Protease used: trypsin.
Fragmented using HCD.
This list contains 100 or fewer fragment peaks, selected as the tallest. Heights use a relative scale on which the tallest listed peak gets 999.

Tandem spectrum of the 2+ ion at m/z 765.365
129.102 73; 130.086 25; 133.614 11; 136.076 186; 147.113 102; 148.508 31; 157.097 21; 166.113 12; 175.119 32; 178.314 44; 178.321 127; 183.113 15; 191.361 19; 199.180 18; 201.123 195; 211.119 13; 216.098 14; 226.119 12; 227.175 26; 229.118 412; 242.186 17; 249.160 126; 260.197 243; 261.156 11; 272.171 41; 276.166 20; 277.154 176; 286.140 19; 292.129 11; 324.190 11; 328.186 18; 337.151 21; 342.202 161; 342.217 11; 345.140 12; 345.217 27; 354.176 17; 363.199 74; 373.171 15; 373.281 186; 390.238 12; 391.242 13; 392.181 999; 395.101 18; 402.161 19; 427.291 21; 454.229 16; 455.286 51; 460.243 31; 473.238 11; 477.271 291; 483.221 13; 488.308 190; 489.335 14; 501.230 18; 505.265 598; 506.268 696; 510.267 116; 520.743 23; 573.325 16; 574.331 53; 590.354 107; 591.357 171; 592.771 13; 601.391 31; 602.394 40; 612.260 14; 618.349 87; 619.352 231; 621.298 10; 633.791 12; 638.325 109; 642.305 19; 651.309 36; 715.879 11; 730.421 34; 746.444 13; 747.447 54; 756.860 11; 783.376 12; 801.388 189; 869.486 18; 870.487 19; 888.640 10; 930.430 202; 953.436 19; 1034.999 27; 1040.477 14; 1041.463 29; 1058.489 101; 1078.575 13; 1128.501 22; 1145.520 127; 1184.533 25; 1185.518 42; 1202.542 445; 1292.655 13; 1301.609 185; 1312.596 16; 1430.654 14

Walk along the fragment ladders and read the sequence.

Converting the precursor at m/z 765.365 (2+) to neutral mass gives 1528.715 Da.

y ions: C-terminus first, starting mass water plus a proton (19.018):
y1 175.119: +156.101 = R
y2 276.166: +101.047 = T
y3 363.199: +87.033 = S
y4 510.267: +147.068 = F
y5 638.325: +128.058 = Q
y6 801.388: +163.063 = Y
y7 930.430: +129.042 = E
y8 1058.489: +128.059 = Q
y9 1145.520: +87.031 = S
y10 1202.542: +57.022 = G
y11 1301.609: +99.067 = V
y12 1430.654: +129.045 = E
Last y ion to whole peptide (MH+): 99.07 = V

For the b series, read from the N-terminus and start from a proton (1.007):
b2 229.118: +228.111 = perhaps D + L/I, or E + V, or M + P (order unknown)
b3 328.186: +99.068 = V

Peptide match VEVGSQEYQFSTR; calc. mass 1528.716 Da.

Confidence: 0.99
Assigned peaks: 175.12 is y1; 276.17 is y2; 363.20 is y3; 510.27 is y4; 638.33 is y5; 801.39 is y6; 930.43 is y7; 1058.49 is y8; 1145.52 is y9; 1202.54 is y10; 1301.61 is y11; 651.31 is y11^2; 1430.65 is y12; 229.12 is b2; 328.19 is b3; 621.30 is y5-NH3; 783.38 is y6-H2O; 1040.48 is y8-H2O; 1041.46 is y8-NH3; 520.74 is y8-H2O^2; 1128.50 is y9-NH3; 1184.53 is y10-H2O; 1185.52 is y10-NH3; 592.77 is y10-H2O^2; 642.31 is y11-H2O^2; 454.23 is b5-H2O; 201.12 is a2; 286.14 is int. EVG; 345.14 is int. SQE; 373.17 is int. EVGS; 402.16 is int. GSQE; 136.08 is imm. Y